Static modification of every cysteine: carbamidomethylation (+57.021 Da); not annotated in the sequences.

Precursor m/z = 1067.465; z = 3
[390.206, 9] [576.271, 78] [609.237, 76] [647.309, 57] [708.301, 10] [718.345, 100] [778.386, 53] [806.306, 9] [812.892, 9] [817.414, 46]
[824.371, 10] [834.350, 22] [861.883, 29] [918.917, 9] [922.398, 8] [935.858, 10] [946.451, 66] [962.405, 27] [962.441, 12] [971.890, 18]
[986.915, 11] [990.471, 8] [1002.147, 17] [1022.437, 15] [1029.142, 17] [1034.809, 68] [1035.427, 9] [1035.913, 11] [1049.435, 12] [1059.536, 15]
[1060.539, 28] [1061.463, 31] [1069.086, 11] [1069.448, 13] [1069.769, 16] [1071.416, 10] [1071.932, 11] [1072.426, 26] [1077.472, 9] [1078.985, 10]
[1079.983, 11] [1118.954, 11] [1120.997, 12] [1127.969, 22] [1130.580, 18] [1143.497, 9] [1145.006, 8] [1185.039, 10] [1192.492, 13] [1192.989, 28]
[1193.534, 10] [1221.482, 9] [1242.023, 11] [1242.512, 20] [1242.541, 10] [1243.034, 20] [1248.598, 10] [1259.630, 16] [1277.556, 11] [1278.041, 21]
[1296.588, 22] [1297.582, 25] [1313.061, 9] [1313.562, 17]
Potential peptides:
  RVS[+79.9663]GEPQQSGDGSLS[+79.9663]PQAEAIEVAAGESAGR, good
  RVS[+79.9663]GEPQQSGDGS[+79.9663]LSPQAEAIEVAAGESAGR, speculative
Too few site-determining ions to place the modification firmly.
Mods: phosphorylation on S3 and phosphorylation on S15; Formula: C123H204N40O56P2; Share of listed intensity explained: 71%; From protein: Chloride intracellular channel protein 6 (CLIC6, Q96NY7); Protein positions: 291-321; Observed mass: 3199.373 Da; Order not fixed by the main ion series: R1-E5, P6-Q7, G10-D11, G12-L14, P16-Q17, G26-E27, S28-R31
Fragment matches (top candidate):
  390.206 y4
  576.271 y6
  609.237 b5
  647.309 y7
  718.345 y8
  778.386 y16^2
  812.892 y17-98^2
  817.414 y9
  834.350 b7
  861.883 y17^2
  922.398 b18-98^2
  935.858 b17^2
  946.451 y10
  962.405 b8
  986.915 b19-98^2
  1022.437 b20-98^2
  1034.809 p-98^3
  1035.913 b19^2
  1049.435 b9
  1059.536 y11
  1061.463 p-18^3
  1071.416 b20^2
  1078.985 b21-98^2
  1118.954 b21-18^2
  1127.969 b21^2
  1130.580 y12
  1143.497 b22-98^2
  1192.492 b22^2
  1192.989 b22^2 13C
  1221.482 b11
  1242.023 b23^2
  1259.630 y13
  1277.556 b24^2
  1296.588 y26^2
  1313.061 b25^2
  1313.562 b25^2 13C

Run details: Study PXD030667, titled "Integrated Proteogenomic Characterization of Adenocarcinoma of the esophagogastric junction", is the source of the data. Species: Homo sapiens. Digested with trypsin. Measurements were performed with autoflex as the instrument.